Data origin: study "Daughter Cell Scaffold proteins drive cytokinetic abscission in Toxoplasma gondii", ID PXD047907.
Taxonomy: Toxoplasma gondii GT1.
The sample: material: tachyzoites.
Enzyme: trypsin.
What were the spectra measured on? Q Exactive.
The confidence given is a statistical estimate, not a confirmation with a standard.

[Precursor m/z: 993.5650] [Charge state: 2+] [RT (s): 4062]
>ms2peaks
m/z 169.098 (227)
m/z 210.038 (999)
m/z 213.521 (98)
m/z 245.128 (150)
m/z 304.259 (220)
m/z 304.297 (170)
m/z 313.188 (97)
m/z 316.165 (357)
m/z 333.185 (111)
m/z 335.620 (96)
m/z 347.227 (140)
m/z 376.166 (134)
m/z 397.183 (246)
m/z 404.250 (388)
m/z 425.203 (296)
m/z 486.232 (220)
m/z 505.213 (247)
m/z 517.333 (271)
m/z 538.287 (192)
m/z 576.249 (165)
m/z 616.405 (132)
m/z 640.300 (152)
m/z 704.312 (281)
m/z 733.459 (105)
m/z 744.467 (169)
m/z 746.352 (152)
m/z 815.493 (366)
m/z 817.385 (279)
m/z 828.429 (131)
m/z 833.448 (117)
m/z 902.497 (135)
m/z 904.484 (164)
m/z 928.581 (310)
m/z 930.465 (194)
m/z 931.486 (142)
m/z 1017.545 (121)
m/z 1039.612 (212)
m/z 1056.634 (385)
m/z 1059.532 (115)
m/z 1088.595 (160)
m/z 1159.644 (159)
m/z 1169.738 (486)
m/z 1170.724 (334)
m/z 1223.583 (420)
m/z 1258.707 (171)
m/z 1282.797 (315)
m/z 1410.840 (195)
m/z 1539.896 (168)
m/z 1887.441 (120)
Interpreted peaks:
347.227  y3 +TVK
404.250  y4 +G
517.333  y5 +L
616.405  y6 +V
744.467  y7 +Q
815.493  y8 +A
928.581  y9 +L
1056.634  y10 +Q
1169.738  y11 +L
1282.797  y12 +L
1410.840  y13 +Q
1539.896  y14 +E
169.098  b2 +AP
316.165  b3 +F
576.249  b5 +ME
704.312  b6 +Q
817.385  b7 +L
930.465  b8 +L
1039.612  y10-NH3
245.128  internal-PF
313.188  internal-QLA
376.166  internal-PFM
505.213  internal-PFME
746.352  internal-PFMEQL
Peptide call: APFMEQLLQLAQVLGTVK (confidence 0.99)
PTMs: none | Chemical formula: C91H152N22O25S | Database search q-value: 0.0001 | Protein match: HEAT repeat-containing protein (TGGT1_295040, A0A125YVL7) | Position in protein: 932-949 | Order not fixed by the main ion series: A1-P2, T16-K18